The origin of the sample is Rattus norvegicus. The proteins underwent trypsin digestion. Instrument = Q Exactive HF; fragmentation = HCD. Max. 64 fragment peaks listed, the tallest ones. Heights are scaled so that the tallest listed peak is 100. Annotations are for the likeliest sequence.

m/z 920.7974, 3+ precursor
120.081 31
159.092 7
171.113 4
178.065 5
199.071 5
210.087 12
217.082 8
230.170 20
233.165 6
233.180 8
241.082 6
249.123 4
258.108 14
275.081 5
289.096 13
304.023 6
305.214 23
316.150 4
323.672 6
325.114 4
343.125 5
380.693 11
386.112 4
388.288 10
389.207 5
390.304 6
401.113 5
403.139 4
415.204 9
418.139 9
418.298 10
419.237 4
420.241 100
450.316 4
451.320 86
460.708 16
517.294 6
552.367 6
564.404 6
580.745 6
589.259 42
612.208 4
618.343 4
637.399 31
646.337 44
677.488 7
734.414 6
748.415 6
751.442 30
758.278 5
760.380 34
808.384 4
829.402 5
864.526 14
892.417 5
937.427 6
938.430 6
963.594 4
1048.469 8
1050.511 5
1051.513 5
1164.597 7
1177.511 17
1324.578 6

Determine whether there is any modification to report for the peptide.
Yes. Present: a TMTpro tag on the N-terminus, carbamidomethylation on C5 and a TMTpro tag on K18.

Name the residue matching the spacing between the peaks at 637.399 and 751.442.
Observed difference: 114.043. Matching residue: asparagine (N). Residue mass: 114.043.

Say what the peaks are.
y1: 451.320
y2: 637.399
y3: 751.442
y4: 864.526
y5: 963.594
b1: 420.241
b2: 517.294
b3: 646.337
b4: 760.380
b6: 1048.469
b7: 1177.511
b8: 1324.578
y3-NH3: 734.414
a3: 618.343
internal LG: 171.113
internal SE-H2O: 199.071
internal SE: 217.082
internal QE: 258.108
internal NC(cam): 275.081
internal C(cam)Q: 289.096
internal SEV: 316.150
internal NC(cam)Q: 403.139
internal C(cam)QE: 418.139
internal PENC(cam)QE: 758.278
imm F: 120.081
imm W: 159.092
cleaved tag: 305.214

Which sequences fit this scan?
(tmtpro)-DPENC(cam)QEFLGSSEVINWK(tmtpro)
Match confidence: 0.99
Probably co-isolated: (tmtpro)-IC(cam)DDELILIK(tmtpro)/2 at m/z 920.54, with y2 564.404, y3 677.488, b4 808.384, b5 937.427, b6 1050.511